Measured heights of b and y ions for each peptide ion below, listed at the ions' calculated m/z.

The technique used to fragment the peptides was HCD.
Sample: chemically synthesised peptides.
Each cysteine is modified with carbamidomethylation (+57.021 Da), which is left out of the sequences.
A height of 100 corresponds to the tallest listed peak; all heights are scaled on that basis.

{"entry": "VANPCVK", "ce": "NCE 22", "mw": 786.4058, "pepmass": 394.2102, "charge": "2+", "peaks": [[147.113,4,"y1"],[171.113,57,"b2"],[246.181,2,"y2"],[252.136,1,"y4^2"],[285.156,12,"b3"],[309.157,7,"y5^2"],[344.676,2,"y6^2"],[406.212,6,"y3"],[503.265,48,"y4"],[542.239,2,"b5"],[617.308,100,"y5"],[641.308,1,"b6"],[688.345,77,"y6"]]}

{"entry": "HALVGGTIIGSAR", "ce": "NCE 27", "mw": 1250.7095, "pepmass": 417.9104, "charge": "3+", "peaks": [[175.119,5,"y1"],[209.103,6,"b2"],[239.642,1,"b5^2"],[246.156,1,"y2"],[252.150,8,"y5^2"],[318.677,3,"b7^2"],[322.187,5,"b3"],[333.188,6,"y3"],[375.219,1,"b8^2"],[390.210,100,"y4"],[421.256,8,"b4"],[478.277,4,"b5"],[503.294,76,"y5"],[535.299,9,"b6"],[616.378,7,"y6"],[636.346,35,"b7"],[749.430,18,"b8"]]}

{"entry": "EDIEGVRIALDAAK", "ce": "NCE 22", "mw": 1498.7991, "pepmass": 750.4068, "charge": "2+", "peaks": [[147.113,22,"y1"],[218.150,9,"y2"],[245.077,5,"b2"],[289.187,65,"y3"],[404.214,8,"y4"],[487.203,5,"b4"],[507.309,14,"y10^2"],[571.830,4,"y11^2"],[606.317,8,"b11^2"],[628.372,100,"y12^2"],[641.836,9,"b12^2"],[677.354,5,"b13^2"],[685.886,13,"y13^2"],[983.516,5,"b9"],[1013.610,6,"y10"],[1096.600,4,"b10"],[1211.627,52,"b11"],[1282.664,10,"b12"],[1353.701,23,"b13"]]}

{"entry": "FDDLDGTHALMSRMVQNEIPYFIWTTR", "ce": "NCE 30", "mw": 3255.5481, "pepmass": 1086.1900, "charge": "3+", "peaks": [[175.119,3,"y1"],[263.103,2,"b2"],[276.167,1,"y2"],[377.214,1,"y3"],[378.130,11,"b3"],[491.214,1,"b4"],[542.285,3,"y8^2"],[563.294,3,"y4"],[606.241,1,"b5"],[676.378,2,"y5"],[730.335,1,"b13^2"],[795.856,1,"b14^2"],[823.446,2,"y6"],[845.390,2,"b15^2"],[899.453,1,"y14^2"],[901.369,3,"b8"],[909.419,3,"b16^2"],[966.441,3,"b17^2"],[972.406,4,"b9"],[986.509,2,"y7"],[1021.020,3,"y16^2"],[1030.962,11,"b18^2"],[1083.562,36,"y8"],[1086.540,100,"y17^2"],[1143.082,4,"y18^2"],[1178.601,8,"y19^2"],[1196.646,4,"y9"],[1247.130,7,"y20^2"],[1297.654,1,"y21^2"],[1326.165,4,"y22^2"],[1347.638,1,"b23^2"],[1383.678,2,"y23^2"],[1439.732,1,"y11"]]}

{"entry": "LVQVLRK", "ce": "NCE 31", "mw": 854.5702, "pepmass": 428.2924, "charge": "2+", "peaks": [[147.113,2,"y1"],[213.160,17,"b2"],[303.214,3,"y2"],[322.216,10,"y5^2"],[341.218,6,"b3"],[371.750,16,"y6^2"],[416.298,12,"y3"],[440.287,1,"b4"],[515.366,26,"y4"],[643.425,100,"y5"],[709.472,1,"b6"],[742.493,14,"y6"]]}

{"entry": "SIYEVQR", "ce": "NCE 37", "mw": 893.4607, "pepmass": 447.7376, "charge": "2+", "peaks": [[175.119,39,"y1"],[201.123,15,"b2"],[303.178,9,"y2"],[364.187,1,"b3"],[402.246,41,"y3"],[531.289,40,"y4"],[694.352,100,"y5"]]}

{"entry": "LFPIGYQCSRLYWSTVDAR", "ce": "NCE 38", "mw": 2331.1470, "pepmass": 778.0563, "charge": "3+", "peaks": [[175.119,15,"y1"],[181.095,1,"y3^2"],[246.156,100,"y2"],[261.160,9,"b2"],[358.213,1,"b3"],[361.183,4,"y3"],[460.251,1,"y4"],[561.299,6,"y5"],[648.331,11,"y6"],[677.349,3,"y11^2"],[757.364,5,"y12^2"],[821.394,9,"y13^2"],[834.410,10,"y7"],[902.925,8,"y14^2"],[931.436,76,"y15^2"],[979.471,3,"b8"],[987.978,27,"y16^2"],[997.474,8,"y8"],[1036.505,31,"y17^2"],[1110.558,6,"y9"]]}